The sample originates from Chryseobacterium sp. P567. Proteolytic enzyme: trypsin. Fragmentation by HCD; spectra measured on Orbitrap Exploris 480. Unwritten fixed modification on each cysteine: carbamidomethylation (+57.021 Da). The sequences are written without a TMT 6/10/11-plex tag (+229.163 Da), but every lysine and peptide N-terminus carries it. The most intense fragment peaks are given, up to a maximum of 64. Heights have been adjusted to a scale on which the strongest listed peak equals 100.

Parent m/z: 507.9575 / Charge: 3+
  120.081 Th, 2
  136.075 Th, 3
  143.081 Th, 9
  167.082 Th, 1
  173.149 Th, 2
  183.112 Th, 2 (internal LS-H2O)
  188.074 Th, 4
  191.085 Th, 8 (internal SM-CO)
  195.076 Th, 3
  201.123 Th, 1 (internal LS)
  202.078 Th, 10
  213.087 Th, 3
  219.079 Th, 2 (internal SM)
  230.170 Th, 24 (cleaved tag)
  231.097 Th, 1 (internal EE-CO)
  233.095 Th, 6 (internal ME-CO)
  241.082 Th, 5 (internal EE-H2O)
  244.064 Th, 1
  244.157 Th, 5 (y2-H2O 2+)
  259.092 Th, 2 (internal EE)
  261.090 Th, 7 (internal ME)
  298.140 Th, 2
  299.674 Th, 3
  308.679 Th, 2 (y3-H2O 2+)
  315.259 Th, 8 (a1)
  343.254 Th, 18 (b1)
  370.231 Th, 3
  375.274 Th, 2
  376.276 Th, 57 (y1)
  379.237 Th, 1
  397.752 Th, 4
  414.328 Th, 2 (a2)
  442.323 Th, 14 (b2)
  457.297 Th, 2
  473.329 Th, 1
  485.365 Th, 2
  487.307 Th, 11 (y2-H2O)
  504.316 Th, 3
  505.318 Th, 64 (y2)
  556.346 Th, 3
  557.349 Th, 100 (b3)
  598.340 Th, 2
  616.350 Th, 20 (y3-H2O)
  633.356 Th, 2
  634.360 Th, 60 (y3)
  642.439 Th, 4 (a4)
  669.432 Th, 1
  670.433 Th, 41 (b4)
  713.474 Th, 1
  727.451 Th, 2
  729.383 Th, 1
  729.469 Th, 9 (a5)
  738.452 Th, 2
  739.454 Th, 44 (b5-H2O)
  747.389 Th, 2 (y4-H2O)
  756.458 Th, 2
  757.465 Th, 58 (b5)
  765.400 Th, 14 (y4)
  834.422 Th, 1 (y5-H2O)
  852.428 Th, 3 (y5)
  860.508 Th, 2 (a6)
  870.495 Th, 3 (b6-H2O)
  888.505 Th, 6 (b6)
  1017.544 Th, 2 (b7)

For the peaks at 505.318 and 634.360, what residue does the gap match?
The peaks are 129.042 apart, matching glutamate (E) with residue mass 129.043.

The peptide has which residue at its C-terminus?
Lysine, K.

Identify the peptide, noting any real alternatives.
IVDLSMEEK
Est. probability: 0.99

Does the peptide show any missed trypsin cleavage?
The peptide contains none.

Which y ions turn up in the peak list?
y1, y2, y3, y4 and y5.

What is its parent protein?
Ferritin (EG352_05005, A0A1Z3W1B4, Chryseobacterium indologenes), residues 108 to 116.

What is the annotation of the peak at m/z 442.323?
That's b2 at m/z 442.323, in other words the first 2 residues (IV), charge 1+.